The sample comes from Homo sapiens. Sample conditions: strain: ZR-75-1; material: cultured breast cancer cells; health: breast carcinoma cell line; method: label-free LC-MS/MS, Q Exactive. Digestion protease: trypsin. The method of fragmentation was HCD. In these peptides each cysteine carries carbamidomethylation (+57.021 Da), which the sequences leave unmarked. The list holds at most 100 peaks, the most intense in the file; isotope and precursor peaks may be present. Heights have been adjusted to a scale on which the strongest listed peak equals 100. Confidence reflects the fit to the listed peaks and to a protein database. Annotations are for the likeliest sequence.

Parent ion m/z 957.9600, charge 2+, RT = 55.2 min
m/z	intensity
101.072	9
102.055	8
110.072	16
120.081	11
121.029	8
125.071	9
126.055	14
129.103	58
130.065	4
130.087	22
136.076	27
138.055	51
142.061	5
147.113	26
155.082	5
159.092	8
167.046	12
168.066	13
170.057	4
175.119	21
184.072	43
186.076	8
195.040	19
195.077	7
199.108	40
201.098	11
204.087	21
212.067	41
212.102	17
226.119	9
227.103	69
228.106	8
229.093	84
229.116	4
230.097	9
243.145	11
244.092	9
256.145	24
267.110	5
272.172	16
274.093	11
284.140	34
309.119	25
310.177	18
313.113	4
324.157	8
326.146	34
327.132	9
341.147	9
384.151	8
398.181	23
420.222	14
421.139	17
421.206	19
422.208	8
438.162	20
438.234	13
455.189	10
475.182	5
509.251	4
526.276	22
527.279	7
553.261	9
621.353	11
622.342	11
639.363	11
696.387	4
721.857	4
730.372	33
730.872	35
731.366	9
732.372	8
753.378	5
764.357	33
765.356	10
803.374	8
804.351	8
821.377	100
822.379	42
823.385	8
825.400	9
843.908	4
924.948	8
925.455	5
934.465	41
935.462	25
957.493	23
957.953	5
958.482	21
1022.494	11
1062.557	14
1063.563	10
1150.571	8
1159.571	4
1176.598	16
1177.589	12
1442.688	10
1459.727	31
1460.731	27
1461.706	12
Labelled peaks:
* 147.11 = y1+
* 310.18 = y2+
* 438.23 = y3+
* 553.26 = y4+
* 764.36 = y6+
* 821.38 = y7+
* 934.47 = y8+
* 1062.56 = y9+
* 1176.60 = y10+
* 1459.73 = y12+
* 730.37 = y12++
* 229.09 = b2+
* 326.15 = b3+
* 455.19 = b4+
* 1150.57 = b10+
* 129.10 = y1-H2O+
* 130.09 = y1-NH3+
* 420.22 = y3-H2O+
* 421.21 = y3-NH3+
* 803.37 = y7-H2O+
* 804.35 = y7-NH3+
* 1159.57 = y10-NH3+
* 721.86 = y12-NH3++
* 212.07 = b2-NH3+
* 309.12 = b3-NH3+
* 438.16 = b4-NH3+
* 201.10 = a2+
* 155.08 = GP internal
* 199.11 = PE-CO internal
* 212.10 = NP internal
* 227.10 = PE internal
* 243.15 = NK internal
* 244.09 = DQ internal
* 256.15 = PW-CO internal
* 284.14 = PW internal
* 324.16 = PEP internal
* 327.13 = PND internal
* 341.15 = NPE internal
* 384.15 = GPND internal
* 398.18 = PWN internal
* 526.28 = PWNK internal
* 639.36 = PWNKL internal
* 696.39 = PWNKLG internal
* 101.07 = imm Q
* 102.06 = imm E
* 136.08 = imm Y
* 159.09 = imm W
* 228.11 = PE internal isotope
* 230.10 = b2+ isotope
* 422.21 = y3-NH3+ isotope
* 527.28 = PWNK internal isotope
* 730.87 = y12++ isotope
* 765.36 = y6+ isotope
* 822.38 = y7+ isotope
* 823.39 = y7+ 2nd isotope
* 935.46 = y8+ isotope
* 1063.56 = y9+ isotope
* 1460.73 = y12+ isotope
Possible peptides: {"NNPEPWNKLGPNDQYK via the M+1 peak": 0.90}
Modified residues: none
Elemental formula: C85H124N24O27
Theoretical neutral mass: 1912.9068 Da
Intensity explained: 71%
Organism: Homo sapiens